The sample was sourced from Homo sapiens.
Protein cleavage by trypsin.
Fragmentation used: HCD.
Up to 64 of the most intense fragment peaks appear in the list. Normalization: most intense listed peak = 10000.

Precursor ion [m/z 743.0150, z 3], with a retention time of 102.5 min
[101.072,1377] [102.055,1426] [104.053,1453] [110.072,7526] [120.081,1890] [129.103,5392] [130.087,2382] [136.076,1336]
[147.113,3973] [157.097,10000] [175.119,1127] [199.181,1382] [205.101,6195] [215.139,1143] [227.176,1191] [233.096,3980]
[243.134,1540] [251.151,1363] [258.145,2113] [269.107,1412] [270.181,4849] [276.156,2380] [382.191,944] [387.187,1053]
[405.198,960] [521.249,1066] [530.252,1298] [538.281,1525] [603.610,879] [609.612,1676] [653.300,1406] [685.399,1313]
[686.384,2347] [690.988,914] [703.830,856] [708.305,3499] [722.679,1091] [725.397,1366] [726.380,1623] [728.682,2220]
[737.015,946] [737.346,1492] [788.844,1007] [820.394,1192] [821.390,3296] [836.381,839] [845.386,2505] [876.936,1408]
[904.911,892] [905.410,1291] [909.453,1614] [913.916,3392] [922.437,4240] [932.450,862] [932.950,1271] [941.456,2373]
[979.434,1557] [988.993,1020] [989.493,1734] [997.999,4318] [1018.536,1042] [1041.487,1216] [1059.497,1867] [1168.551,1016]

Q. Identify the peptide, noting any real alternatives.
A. {"[+43.0058]-LLMHLEEMQHTISTDEEK": 0.99}

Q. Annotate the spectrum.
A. {"157.097": "b1", "110.072": "H immonium", "129.103": "a1", "270.181": "b2", "922.437": "y8", "147.113": "y1", "708.305": "y6", "913.916": "y15++", "821.390": "y7", "845.386": "y14++", "130.087": "y1-NH3", "276.156": "y2", "258.145": "y2-H2O", "1059.497": "y9", "609.612": "y15+++", "909.453": "b7", "979.434": "y16++", "243.134": "internal LE", "538.281": "b4", "737.346": "precursor-NH3+++", "104.053": "M immonium", "102.055": "E immonium", "269.107": "internal MH", "101.072": "Q immonium", "251.151": "internal HL", "530.252": "y9++", "905.410": "y8-NH3", "1041.487": "y9-H2O", "215.139": "internal TI", "521.249": "y9-H2O++", "387.187": "y3-H2O", "1168.551": "b9", "788.844": "y13++", "405.198": "y3", "737.015": "precursor-H2O+++", "382.191": "internal LMH", "690.988": "y17+++", "904.911": "y15-H2O++", "703.830": "b11++", "836.381": "y14-H2O++"}